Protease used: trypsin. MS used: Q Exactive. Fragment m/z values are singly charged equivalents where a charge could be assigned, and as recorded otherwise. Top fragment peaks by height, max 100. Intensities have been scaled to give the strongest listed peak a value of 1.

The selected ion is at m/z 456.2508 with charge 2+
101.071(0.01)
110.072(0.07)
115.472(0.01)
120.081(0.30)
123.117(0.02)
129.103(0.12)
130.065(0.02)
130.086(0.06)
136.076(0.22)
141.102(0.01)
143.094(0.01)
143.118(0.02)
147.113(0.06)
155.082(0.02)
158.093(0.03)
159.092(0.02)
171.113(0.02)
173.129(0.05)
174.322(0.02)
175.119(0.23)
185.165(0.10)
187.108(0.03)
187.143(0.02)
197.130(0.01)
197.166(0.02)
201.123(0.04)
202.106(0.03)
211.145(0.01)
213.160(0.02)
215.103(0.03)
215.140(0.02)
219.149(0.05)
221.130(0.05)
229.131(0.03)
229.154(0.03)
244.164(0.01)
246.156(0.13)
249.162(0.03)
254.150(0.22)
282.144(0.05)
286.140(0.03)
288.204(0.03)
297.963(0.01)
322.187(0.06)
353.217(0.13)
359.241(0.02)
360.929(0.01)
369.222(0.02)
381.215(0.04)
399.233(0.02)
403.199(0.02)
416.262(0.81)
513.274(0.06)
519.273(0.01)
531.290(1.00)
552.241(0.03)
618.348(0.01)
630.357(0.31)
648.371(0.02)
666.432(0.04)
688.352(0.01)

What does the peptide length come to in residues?
It has 9 residues.

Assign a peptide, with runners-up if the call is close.
[-17.0265]-QGIVDGLAR, almost certain, 99%

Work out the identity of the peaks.
* 101.071 = imm(Q)
* 143.118 = int. GI-CO
* 158.093 = y1-NH3
* 171.113 = int. GI
* 175.119 = y1
* 185.165 = int. IV-CO
* 187.108 = int. VD-CO
* 213.160 = int. IV
* 215.103 = int. VD
* 229.131 = y2-NH3
* 246.156 = y2
* 254.150 = a3
* 282.144 = b3
* 286.140 = int. DGL
* 353.217 = a4
* 359.241 = y3
* 381.215 = b4
* 399.233 = y4-NH3
* 416.262 = y4
* 513.274 = y5-H2O
* 531.290 = y5
* 630.357 = y6

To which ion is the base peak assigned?
m/z 531.290 = y5; the last 5 residues (DGLAR), charge 1+.

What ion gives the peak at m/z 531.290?
Peak at m/z 531.290, assigned y5: the last 5 residues (DGLAR), charge 1+.

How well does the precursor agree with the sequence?
Since the calculated m/z is 456.2509, the error works out to -0.2 ppm.